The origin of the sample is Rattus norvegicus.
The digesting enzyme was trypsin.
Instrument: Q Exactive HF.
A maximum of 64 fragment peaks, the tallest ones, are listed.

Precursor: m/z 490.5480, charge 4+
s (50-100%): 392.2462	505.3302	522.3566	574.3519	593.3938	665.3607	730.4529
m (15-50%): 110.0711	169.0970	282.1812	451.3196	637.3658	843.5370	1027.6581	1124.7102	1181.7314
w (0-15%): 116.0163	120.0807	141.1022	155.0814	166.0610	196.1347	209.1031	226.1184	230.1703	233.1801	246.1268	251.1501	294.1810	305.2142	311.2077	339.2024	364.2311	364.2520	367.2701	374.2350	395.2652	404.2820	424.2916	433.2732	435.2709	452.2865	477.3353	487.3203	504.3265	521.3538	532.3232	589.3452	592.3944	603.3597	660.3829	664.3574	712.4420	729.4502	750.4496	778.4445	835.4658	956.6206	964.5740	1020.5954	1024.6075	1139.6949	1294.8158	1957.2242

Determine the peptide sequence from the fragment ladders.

The precursor sits at m/z 490.5480 with charge 4+, so the neutral mass is 1958.163 Da.

y series | from C-terminus | start H2O + H+ (19.018):
y1 451.3196: +432.3018 = K(+304.21)
y2 522.3566: +71.0370 = A
y3 593.3938: +71.0372 = A
y4 730.4529: +137.0591 = H
y5 843.5370: +113.0841 = L/I
y6 956.6206: +113.0836 = L/I
y7 1027.6581: +71.0375 = A
y8 1124.7102: +97.0521 = P
y9 1181.7314: +57.0212 = G
y10 1294.8158: +113.0844 = L/I
Subtract the last y ion from the whole peptide (MH+): 664.35 = unidentified residues

b ions read from the N-terminal end; the starting point is a proton (1.007):
b1 392.2462: +391.2389 = S with the terminal +304.21
b2 505.3302: +113.0840 = L/I
b3 665.3607: +160.0305 = C(+57.02)
b4 778.4445: +113.0838 = L/I
b5 835.4658: +57.0213 = G

Peptide match [TMTpro]-SLC[Carbamidomethyl]LGPALIHAAK[TMTpro]; calc. mass 1958.163 Da. The steps do not tell L from I, so the letters chosen there are not shown by the ladders.

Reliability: confident
Assigned peaks:
mz,ion
110.0711,imm H
141.1022,int PA-CO
155.0814,int GP
169.0970,int PA
209.1031,int HA
226.1184,int GPA
251.1501,int IH
282.1812,int PAL
305.2142,whole tag
339.2024,int LGPA
364.2311,int LIH
364.2520,a1
392.2462,b1
395.2652,int PALI
435.2709,int ALIH
451.3196,y1
477.3353,a2
487.3203,b2-H2O
505.3302,b2
522.3566,y2
532.3232,int PALIH
593.3938,y3
603.3597,int PALIHA
637.3658,a3
665.3607,b3
712.4420,y4-H2O
730.4529,y4
750.4496,a4
778.4445,b4
835.4658,b5
843.5370,y5
956.6206,y6
1027.6581,y7
1124.7102,y8
1181.7314,y9
1294.8158,y10